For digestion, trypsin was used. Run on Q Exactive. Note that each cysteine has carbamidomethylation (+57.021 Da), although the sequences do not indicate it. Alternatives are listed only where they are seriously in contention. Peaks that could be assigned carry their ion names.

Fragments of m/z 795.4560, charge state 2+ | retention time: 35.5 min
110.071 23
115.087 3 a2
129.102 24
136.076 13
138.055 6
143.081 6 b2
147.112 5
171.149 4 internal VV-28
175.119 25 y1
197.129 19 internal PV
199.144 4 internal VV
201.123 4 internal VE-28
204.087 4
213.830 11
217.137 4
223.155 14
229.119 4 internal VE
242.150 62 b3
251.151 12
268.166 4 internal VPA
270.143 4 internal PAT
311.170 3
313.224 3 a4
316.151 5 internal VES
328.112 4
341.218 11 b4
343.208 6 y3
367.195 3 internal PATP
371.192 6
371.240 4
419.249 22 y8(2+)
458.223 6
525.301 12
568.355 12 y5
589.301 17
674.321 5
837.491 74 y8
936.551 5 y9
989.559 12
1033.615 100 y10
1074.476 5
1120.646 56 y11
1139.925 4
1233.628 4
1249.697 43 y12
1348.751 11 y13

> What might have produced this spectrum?
AAVVESPVPATPKPAR (0.99)

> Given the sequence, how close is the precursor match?
Calc. m/z 795.4541, error +2.4 ppm.

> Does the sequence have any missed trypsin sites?
Zero missed sites.